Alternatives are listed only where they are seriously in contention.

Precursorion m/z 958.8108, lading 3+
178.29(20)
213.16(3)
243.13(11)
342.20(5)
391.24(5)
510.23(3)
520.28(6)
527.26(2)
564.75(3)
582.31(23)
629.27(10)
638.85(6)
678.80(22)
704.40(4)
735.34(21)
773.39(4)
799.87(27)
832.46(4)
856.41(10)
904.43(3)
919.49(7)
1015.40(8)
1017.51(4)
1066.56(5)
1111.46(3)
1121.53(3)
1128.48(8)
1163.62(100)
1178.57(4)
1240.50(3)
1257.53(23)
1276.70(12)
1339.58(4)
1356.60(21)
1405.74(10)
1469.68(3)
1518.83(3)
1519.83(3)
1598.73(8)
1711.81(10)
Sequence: ANAGGGVEDEDIEVLELPFSQALEMIK, confident, 99%
Share of listed intensity explained: 70%
Cleavages seen: 14 of 26
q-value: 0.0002
Protein: GDP-mannose pyrophosphatase (nudK, Q8XBE7)
Protein positions: 142-168
Protein's organism: Escherichia coli
Measured neutral mass: 2873.411 Da
Order taken from the database: A1-V7, E8-D11, A22-L23, M25-K27
Fragment matches: internal VL 213.16; internal IE 243.13; internal IEV 342.20; y(3) 391.24; b(7)-NH3 510.23; y(4) 520.28; b(7) 527.26; y(10) 2+ 582.31; y(11) 2+ 638.85; y(6) 704.40; y(7) 832.46; y(8) 919.49; b(11) 1015.40; y(9) 1066.56; b(12)-NH3 1111.46; b(12) 1128.48; y(10) 1163.62; b(13)-NH3 1240.50; b(13) 1257.53; y(11) 1276.70; b(14)-NH3 1339.58; b(14) 1356.60; y(12) 1405.74; b(15) 1469.68; y(13) 1518.83; y(13) isotope 1519.83; b(16) 1598.73; b(17) 1711.81

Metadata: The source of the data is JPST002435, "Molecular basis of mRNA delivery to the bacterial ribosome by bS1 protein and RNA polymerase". Source species: Escherichia coli. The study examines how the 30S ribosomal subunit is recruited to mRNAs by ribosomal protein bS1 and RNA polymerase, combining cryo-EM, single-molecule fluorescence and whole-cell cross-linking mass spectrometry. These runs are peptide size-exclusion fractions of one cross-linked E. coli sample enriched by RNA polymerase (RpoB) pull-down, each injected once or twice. The sample: fraction: peptide SEC fraction 6. Enzyme: trypsin. Acquisition: HCD on Orbitrap Fusion Lumos.